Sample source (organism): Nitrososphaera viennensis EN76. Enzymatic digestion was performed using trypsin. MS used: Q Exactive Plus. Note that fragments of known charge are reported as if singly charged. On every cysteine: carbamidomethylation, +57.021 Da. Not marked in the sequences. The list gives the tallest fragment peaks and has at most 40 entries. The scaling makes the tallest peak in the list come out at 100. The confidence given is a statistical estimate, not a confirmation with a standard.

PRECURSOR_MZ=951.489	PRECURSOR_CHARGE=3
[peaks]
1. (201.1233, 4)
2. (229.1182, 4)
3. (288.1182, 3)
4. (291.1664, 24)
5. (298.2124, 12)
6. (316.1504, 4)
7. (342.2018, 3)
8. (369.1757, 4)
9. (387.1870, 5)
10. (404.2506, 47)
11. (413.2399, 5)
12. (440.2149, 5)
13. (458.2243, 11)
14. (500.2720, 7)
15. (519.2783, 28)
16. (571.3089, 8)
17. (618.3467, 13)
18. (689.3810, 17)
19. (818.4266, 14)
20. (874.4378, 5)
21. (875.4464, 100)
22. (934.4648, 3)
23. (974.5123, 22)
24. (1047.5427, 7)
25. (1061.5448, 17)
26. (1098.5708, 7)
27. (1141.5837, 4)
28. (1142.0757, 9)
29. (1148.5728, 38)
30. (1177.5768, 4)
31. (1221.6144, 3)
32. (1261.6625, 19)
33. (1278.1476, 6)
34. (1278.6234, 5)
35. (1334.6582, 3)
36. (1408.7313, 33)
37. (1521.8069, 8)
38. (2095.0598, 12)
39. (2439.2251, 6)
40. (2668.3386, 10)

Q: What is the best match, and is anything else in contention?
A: AILDSASTGSAGDGKIFISSVGEAVDIGSK
Probability: 99%

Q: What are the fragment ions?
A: 201.1233 int IS, 229.1182 int LD, 291.1664 y3, 298.2124 b3, 316.1504 int LDS, 342.2018 int ILD, 387.1870 int LDSA, 404.2506 y4, 413.2399 b4, 500.2720 b5, 519.2783 y5, 571.3089 b6, 618.3467 y6, 689.3810 y7, 818.4266 y8, 875.4464 y9, 974.5123 y10, 1047.5427 y22++, 1061.5448 y11, 1141.5837 y24++, 1142.0757 y24++ iso1, 1148.5728 y12, 1261.6625 y13, 1334.6582 y28++, 1408.7313 y14, 1521.8069 y15, 2668.3386 y28

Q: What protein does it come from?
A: Nitrogen regulatory protein P-II (NVIE_013340, A0A060HPU0), residues 78 to 107.

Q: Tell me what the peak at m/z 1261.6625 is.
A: The peak at m/z 1261.6625 is assigned to y13, which represents the last 13 residues (ISSVGEAVDIGSK), charge 1+.

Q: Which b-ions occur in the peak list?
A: b3, b4, b5 and b6.